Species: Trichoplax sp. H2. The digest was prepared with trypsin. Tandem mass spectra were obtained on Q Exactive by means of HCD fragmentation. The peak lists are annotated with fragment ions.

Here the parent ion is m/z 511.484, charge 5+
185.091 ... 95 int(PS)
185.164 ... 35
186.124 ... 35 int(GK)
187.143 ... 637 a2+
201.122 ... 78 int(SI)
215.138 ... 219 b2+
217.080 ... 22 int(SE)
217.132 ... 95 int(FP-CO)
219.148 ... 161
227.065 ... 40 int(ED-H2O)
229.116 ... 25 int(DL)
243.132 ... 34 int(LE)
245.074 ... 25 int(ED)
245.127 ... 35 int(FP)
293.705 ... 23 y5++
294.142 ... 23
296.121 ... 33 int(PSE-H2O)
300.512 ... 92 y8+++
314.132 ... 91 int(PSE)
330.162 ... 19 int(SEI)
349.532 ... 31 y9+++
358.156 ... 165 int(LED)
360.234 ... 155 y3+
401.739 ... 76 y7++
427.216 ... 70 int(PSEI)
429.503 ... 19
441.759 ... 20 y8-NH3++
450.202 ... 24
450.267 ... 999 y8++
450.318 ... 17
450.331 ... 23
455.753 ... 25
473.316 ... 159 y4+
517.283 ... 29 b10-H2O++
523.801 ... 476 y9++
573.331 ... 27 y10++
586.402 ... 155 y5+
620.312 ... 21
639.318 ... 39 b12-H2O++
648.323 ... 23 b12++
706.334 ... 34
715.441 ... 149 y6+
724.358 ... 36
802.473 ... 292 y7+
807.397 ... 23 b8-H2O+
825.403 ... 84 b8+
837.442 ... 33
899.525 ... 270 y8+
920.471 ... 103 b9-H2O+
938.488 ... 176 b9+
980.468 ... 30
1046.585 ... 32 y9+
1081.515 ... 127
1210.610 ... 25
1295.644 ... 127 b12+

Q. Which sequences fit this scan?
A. TLTAVHDSILEDLVFPSEIIGKR
Estimated probability: 99%
Alternative assignments: nothing close

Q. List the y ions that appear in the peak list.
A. y3, y4, y5, y6, y7, y8, y9 and y10.

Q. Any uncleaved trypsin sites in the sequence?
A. 1 (after K22).